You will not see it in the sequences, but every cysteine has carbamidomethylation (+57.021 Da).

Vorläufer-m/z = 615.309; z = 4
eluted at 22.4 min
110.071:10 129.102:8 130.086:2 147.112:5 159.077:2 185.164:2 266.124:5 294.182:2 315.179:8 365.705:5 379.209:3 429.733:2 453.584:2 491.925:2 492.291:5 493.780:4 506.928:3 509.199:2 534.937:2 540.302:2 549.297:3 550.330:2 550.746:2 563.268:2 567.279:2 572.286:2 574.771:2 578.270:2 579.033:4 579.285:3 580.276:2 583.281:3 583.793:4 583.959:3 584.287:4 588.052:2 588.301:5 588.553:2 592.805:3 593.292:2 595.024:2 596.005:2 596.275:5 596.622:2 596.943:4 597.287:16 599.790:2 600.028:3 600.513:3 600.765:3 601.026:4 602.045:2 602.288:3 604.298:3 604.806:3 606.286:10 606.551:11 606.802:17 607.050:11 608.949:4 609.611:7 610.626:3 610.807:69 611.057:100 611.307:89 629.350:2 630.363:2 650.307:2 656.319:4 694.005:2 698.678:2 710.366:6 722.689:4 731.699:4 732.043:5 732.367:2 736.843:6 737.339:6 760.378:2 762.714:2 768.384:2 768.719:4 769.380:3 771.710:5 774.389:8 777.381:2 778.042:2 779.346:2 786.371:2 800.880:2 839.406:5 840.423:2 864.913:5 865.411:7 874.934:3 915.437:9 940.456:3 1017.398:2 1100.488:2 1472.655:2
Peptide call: HQIIHTGAKPFQCTECGKAFK
Reliability: almost certain
Molecular formula: C108H168N32O30S2; Calculated monoisotopic mass: 2457.2046 Da; Bond coverage: 16 of 20; Observed mass: 2457.207 Da
Identified fragments: 147.112 [y1], 294.182 [y2], 550.330 [y5], 710.366 [y6], 839.406 [y7], 940.456 [y8], 1100.488 [y9], 550.746 [y9 2+], 1472.655 [y12], 736.843 [y12 2+], 800.880 [y13 2+], 864.913 [y15 2+], 915.437 [y16 2+], 610.626 [y16 3+], 656.319 [y17 3+], 694.005 [y18 3+], 731.699 [y19 3+], 774.389 [y20 3+], 266.124 [b2], 379.209 [b3], 492.291 [b4], 629.350 [b5], 315.179 [b5 2+], 365.705 [b6 2+], 429.733 [b8 2+], 493.780 [b9 2+], 453.584 [b12 3+], 506.928 [b13 3+], 874.934 [b15 2+], 698.678 [b18 3+], 129.102 [y1-H2O], 130.086 [y1-NH3], 610.807 [precursor-H2O 4+], 611.057 [precursor-NH3 4+], 159.077 [int(TG)], 110.071 [imm H], 611.307 [precursor-NH3 4+ 13C], 737.339 [y12 2+ 13C], 865.411 [y15 2+ 13C]

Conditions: Sample details: run type: standard. Precursors were fragmented using HCD. Source: synthetic peptides.